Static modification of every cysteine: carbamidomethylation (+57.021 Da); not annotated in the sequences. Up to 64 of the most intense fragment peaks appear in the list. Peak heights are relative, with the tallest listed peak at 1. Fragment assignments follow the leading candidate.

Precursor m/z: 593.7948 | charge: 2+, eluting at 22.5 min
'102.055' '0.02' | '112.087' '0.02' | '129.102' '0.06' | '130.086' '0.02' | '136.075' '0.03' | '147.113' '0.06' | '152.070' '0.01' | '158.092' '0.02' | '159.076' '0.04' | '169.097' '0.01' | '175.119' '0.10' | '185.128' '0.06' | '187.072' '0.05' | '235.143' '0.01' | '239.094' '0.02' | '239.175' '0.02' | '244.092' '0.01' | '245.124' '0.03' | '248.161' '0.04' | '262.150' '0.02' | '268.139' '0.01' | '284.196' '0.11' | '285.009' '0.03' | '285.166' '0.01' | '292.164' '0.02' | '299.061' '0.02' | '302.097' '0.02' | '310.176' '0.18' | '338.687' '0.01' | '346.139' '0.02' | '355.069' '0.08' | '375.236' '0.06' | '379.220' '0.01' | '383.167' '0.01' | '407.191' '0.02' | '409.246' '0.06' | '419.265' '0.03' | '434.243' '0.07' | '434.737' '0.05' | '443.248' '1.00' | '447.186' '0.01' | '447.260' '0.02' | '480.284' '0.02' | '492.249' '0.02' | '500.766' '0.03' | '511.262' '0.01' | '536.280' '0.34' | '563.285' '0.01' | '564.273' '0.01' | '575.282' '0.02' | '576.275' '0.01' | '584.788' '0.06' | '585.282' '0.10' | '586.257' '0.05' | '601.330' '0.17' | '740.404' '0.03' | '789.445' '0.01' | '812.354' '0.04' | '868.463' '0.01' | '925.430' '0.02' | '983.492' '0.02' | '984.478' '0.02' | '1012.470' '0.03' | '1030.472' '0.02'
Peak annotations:
* 175.119 = y1
* 262.150 = y2
* 375.236 = y3
* 601.330 = y5
* 379.220 = y6^2
* 443.248 = y7^2
* 500.766 = y8^2
* 536.280 = y9^2
* 187.072 = b2
* 302.097 = b3
* 586.257 = b5
* 812.354 = b7
* 925.430 = b8
* 1012.470 = b9
* 158.092 = y1-17
* 245.124 = y2-17
* 292.164 = y5-18^2
* 740.404 = y6-17
* 868.463 = y7-17
* 434.243 = y7-18^2
* 434.737 = y7-17^2
* 983.492 = y8-17
* 492.249 = y8-17^2
* 159.076 = a2
* 984.478 = a9
* 584.788 = prec-18^2
* 585.282 = prec-17^2
* 244.092 = int DQ
* 285.166 = int QR
* 511.262 = int QRPE
* 102.055 = imm. E
* 112.087 = imm. R-17
Suggested sequence: DADQRPELSR (almost certain, 99%)
Share of listed intensity explained: 70% | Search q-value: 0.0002 | Measured neutral mass: 1185.575 Da

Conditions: The sample was taken from Marchantia polymorpha. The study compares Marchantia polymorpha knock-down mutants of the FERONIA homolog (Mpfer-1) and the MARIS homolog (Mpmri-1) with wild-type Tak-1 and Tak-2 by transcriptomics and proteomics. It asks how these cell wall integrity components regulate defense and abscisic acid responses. Peptides were produced with trypsin as the protease. Instrument = Q Exactive Plus; fragmentation = HCD.